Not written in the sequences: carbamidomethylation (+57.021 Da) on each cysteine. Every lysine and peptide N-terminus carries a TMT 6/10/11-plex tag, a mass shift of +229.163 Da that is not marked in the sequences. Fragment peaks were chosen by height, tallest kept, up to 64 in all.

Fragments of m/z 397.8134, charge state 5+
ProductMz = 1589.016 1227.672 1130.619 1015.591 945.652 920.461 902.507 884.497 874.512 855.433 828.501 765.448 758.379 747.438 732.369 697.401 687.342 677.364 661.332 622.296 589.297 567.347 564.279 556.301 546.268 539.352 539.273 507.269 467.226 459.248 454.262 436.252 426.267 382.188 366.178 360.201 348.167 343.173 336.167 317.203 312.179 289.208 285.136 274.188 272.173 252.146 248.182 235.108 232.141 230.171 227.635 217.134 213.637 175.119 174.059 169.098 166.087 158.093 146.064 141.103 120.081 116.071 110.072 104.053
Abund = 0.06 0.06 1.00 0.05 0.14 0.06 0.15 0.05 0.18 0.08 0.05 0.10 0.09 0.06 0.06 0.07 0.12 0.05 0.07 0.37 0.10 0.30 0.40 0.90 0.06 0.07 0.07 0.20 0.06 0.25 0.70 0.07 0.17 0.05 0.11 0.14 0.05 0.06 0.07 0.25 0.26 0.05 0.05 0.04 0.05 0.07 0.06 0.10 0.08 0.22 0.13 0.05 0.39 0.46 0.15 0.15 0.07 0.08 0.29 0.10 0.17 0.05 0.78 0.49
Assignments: 175.119: y(1) +R, 312.179: y(2) +H, 459.248: y(3) +F, 556.301: y(4) +P, 687.342: y(5) +M, 758.379: y(6) +A, 855.433: y(7) +P, 661.332: y(11)²⁺, 317.203: b(1) +S, 454.262: b(2) +H, 227.635: b(2)²⁺, 567.347: b(3) +L, 765.448: b(5) +PT, 902.507: b(6) +H, 1015.591: b(7) +L, 1130.619: b(8) +D, 1227.672: b(9) +P, 158.093: y(1)-NH3, 539.273: y(4)-NH3, 436.252: b(2)-H2O, 747.438: b(5)-H2O, 884.497: b(6)-H2O, 289.208: a(1), 426.267: a(2), 539.352: a(3), 874.512: a(6), 141.103: int PA-CO, 169.098: int PA, 285.136: int FH, 336.167: int PTH, 366.178: int HLD, 382.188: int PFH, 467.226: int THLD, 564.279: int PTHLD, 104.053: imm(M), 110.072: imm(H), 120.081: imm(F), 230.171: cleaved tag
Best match: SHLPTHLDPAMPFHR
Estimated confidence: near certain, 99%
Mods: only the fixed ones
Chemical formula: C87[13C]4H138N25[15N]O22S
Calculated monoisotopic mass: 1984.0304 Da
Bond coverage: 14 of 14
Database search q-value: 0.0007
Source protein: Nuclear receptor corepressor 1 (NCOR1, O75376)
Residues: 1562-1576
Neutral mass: 1984.031 Da

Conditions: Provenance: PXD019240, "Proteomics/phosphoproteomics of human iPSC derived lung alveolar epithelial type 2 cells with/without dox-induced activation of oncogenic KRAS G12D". Material from Homo sapiens was analysed. Sample details: strain: iPSC line with NKX2-1 GFP and SFTPC tdTomato reporters; material: iPSC-derived alveolar epithelial type 2 cells; genotype: doxycycline-inducible KRAS G12D in AAVS1; extract: whole proteome; tmt mix: doxycycline vs vehicle. Peptides were produced with trypsin as the protease. Which instrument? Q Exactive HF-X. The software merged each recognised isotope cluster into one peak at charge 1.